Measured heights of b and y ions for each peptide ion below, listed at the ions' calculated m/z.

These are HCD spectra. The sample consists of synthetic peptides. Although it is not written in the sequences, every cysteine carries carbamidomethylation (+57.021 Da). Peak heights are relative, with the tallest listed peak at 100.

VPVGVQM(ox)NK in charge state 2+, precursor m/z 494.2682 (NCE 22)
  444.73[100.00] y8++
  692.34[15.16] y6
  197.13[12.78] b2
  791.41[11.77] y7
  296.20[5.80] b3
  396.21[5.54] y7++
  888.46[3.56] y8
  536.25[3.42] y4
  452.29[2.47] b5
  353.22[2.19] b4
  635.32[1.82] y5
  408.19[0.97] y3
  580.35[0.93] b6
  147.11[0.69] y1
  841.42[0.58] b8
  261.16[0.46] y2
  318.16[0.20] y5++

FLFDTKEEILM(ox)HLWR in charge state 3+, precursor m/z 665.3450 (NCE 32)
  867.44[100.00] y13++
  261.16[59.33] b2
  175.12[53.91] y1
  611.34[51.51] y4
  793.90[33.33] y12++
  758.38[30.98] y5
  736.39[29.22] y11++
  474.28[28.88] y3
  361.20[26.29] y2
  685.87[26.15] y10++
  871.46[24.38] y6
  557.30[23.00] y8++
  923.98[20.10] y14++
  1113.59[19.85] y8
  1242.63[18.60] y9
  984.54[16.16] y7
  1123.57[16.02] b9
  1010.48[9.14] b8
  306.17[8.47] y4++
  379.69[4.93] y5++

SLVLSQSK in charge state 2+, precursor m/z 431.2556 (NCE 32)
  661.39[100.00] y6
  201.12[96.29] b2
  562.32[83.94] y5
  449.24[74.27] y4
  234.14[26.46] y2
  300.19[14.53] b3
  362.20[11.07] y3
  147.11[7.29] y1
  331.20[1.21] y6++
  774.47[1.20] y7
  413.28[0.85] b4
  281.66[0.67] y5++

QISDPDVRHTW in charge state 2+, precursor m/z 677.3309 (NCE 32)
  910.45[100.00] y7
  698.37[65.43] y5
  1112.51[50.78] y9
  911.46[34.45] b8
  455.73[28.98] y7++
  242.15[11.41] b2
  599.30[9.97] y4
  1025.48[9.43] y8
  306.14[8.69] y2
  456.23[8.16] b8++
  205.10[7.18] y1
  813.40[6.96] y6
  575.29[4.06] b10++
  556.76[4.05] y9++
  443.20[3.65] y3
  1225.60[3.07] y10
  349.69[2.87] y5++
  444.21[2.84] b4
  329.18[2.77] b3
  613.30[1.28] y10++
  513.24[0.96] y8++
  1048.52[0.93] b9

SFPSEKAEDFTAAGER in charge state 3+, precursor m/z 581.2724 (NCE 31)
  754.35[100.00] y14++
  503.26[59.23] y5
  432.22[34.55] y4
  604.30[25.05] y6
  235.11[21.39] b2
  705.83[20.96] y13++
  361.18[20.10] y3
  1066.48[19.71] y10
  995.44[12.99] y9
  751.37[12.89] y7
  866.40[11.48] y8
  438.71[8.89] b8++
  597.79[8.58] y11++
  175.12[8.51] y1
  662.31[6.43] y12++
  1194.57[5.20] y11
  876.41[4.03] b8
  302.66[1.86] y6++
  991.44[1.40] b9

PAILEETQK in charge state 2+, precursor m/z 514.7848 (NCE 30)
  169.10[100.00] b2
  860.47[62.65] y7
  747.39[59.86] y6
  931.51[42.26] y8
  282.18[41.65] b3
  634.30[31.49] y5
  147.11[18.71] y1
  505.26[15.58] y4
  376.22[14.12] y3
  395.27[7.95] b4
  275.17[6.10] y2
  524.31[5.29] b5
  653.35[4.62] b6
  754.40[1.74] b7

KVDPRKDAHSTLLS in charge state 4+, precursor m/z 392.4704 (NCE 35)
  343.20[100.00] b3
  106.05[74.17] y1
  447.24[45.80] y12+++
  110.07[14.99] immonium H
  618.33[13.60] b11++
  486.26[7.81] y9++
  674.87[6.83] b12++
  524.29[6.20] b9++
  219.13[4.99] y2
  567.80[3.25] b10++
  412.55[1.94] b11+++
  450.25[1.76] b12+++
  228.17[1.45] b2
  910.51[0.87] b8

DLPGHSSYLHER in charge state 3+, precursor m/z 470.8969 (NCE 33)
  591.79[100.00] y10++
  514.75[66.36] y8++
  891.43[55.01] y7
  441.22[52.82] y3
  543.26[50.00] y9++
  175.12[38.91] y1
  804.40[30.97] y6
  554.30[29.39] y4
  446.22[21.03] y7++
  304.16[17.88] y2
  229.12[17.01] b2
  717.37[9.87] y5
  277.66[9.79] y4++

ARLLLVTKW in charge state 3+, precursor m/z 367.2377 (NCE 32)
  454.31[100.00] b4
  567.40[42.94] b5
  341.23[41.04] b3
  228.15[35.79] b2
  333.19[26.15] y2
  434.24[23.79] y3
  533.31[10.28] y4
  205.10[9.08] y1

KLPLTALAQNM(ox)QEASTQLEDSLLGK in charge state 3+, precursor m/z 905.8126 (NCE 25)
  1261.66[100.00] y12
  1190.63[97.90] y11
  874.49[85.94] y8
  204.13[83.74] y2
  727.89[74.61] b13++
  761.40[71.58] y7
  1103.59[63.72] y10
  763.41[63.67] b14++
  737.49[57.52] b7
  1002.55[48.41] y9
  317.22[42.90] y3
  936.59[38.01] b9
  1390.71[36.77] y13
  242.19[36.38] b2
  632.36[34.35] y6
  808.53[32.71] b8
  624.41[27.00] b6
  1237.63[26.49] y23++
  663.37[23.52] b12++
  517.33[22.42] y5
  599.34[22.11] b11++
  452.32[21.20] b4
  890.43[19.36] y16++
  989.97[18.91] y18++
  921.47[18.65] b17++
  978.02[18.05] b18++
  806.92[17.44] b15++
  857.45[16.16] b16++
  954.45[16.04] y17++
  1197.67[15.82] b11
  1050.63[15.70] b10
  833.40[14.29] y15++
  1518.76[13.75] y14
  553.37[13.18] b5
  147.11[12.48] y1
  430.30[12.18] y4
  525.82[12.10] b10++
  1256.65[12.02] b23++
  759.89[11.12] y14++
  552.30[10.86] y10++
  1143.57[6.83] b21++
  1132.56[6.51] y21++
  1454.77[6.40] b13
  1525.80[5.73] b14
  1046.52[5.73] y19++
  1082.03[5.27] y20++
  1042.54[5.14] b19++
  1200.11[5.05] b22++
  1100.05[5.04] b20++
  1325.72[4.57] b12
  631.34[4.17] y12++
  595.82[3.94] y11++
  501.78[3.43] y9++
  1612.84[3.07] b15
  695.86[3.03] y13++

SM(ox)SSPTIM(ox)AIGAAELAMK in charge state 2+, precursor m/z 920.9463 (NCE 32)
  790.41[100.00] y8
  716.88[77.98] y14++
  235.07[75.63] b2
  1432.75[54.44] y14
  1121.57[44.53] y11
  974.53[44.31] y10
  903.50[30.25] y9
  462.27[25.15] y4
  662.35[22.85] y6
  349.19[20.40] y3
  278.15[19.08] y2
  147.11[17.93] y1
  322.11[16.71] b3
  591.32[15.92] y5
  409.14[13.77] b4
  1234.65[11.22] y12
  1335.70[9.03] y13
  733.39[8.12] y7

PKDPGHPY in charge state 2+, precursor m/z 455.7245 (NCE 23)
  279.13[100.00] y2
  570.27[88.87] y5
  632.32[57.67] b6
  685.29[48.95] y6
  341.18[39.72] b3
  226.15[38.60] b2
  813.39[18.02] y7
  407.20[11.88] y7++
  365.19[6.77] b7++
  316.66[5.93] b6++
  416.19[3.80] y3
  473.21[3.01] y4
  495.26[1.65] b5

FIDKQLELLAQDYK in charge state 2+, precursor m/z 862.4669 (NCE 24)
  310.18[100.00] y2
  624.30[64.79] y5
  732.39[60.79] y12++
  1092.59[44.82] y9
  674.88[42.46] y11++
  979.51[41.92] y8
  850.47[38.94] y7
  632.34[38.72] b5
  1220.65[38.70] y10
  737.38[36.69] y6
  745.42[31.79] b6
  425.20[28.76] y3
  1414.76[27.93] b12
  553.26[27.20] y4
  504.28[27.12] b4
  1100.64[25.93] b9
  874.47[25.02] b7
  376.19[22.40] b3
  987.55[20.34] b8
  147.11[17.11] y1
  261.16[16.64] b2
  1171.67[13.31] b10
  1463.77[12.23] y12
  788.93[9.42] y13++
  1299.73[6.18] b11
  707.88[6.04] b12++
  1348.75[4.83] y11
  1577.82[3.76] b13
  550.82[2.54] b9++
  586.34[1.97] b10++
  650.37[1.28] b11++
  494.28[1.13] b8++

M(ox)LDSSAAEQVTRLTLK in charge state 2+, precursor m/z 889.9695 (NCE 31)
  1158.68[100.00] y10
  261.13[98.05] b2
  376.15[77.15] b3
  1518.81[75.68] y14
  1229.72[72.80] y11
  958.60[66.41] y8
  1403.79[66.41] y13
  147.11[66.26] y1
  702.40[66.06] y13++
  1087.65[65.09] y9
  1316.75[55.86] y12
  830.55[50.20] y7
  260.20[43.82] y2
  731.48[41.89] y6
  759.91[30.69] y14++
  361.24[28.49] y3
  463.19[26.61] b4
  630.43[19.63] y5
  474.33[16.83] y4
  653.31[14.60] b12++
  621.25[14.39] b6
  1305.61[11.33] b12
  709.85[10.96] b13++
  816.45[10.87] y15++
  1632.83[9.94] b15
  1418.69[9.62] b13
  692.29[8.67] b7
  1048.46[7.55] b10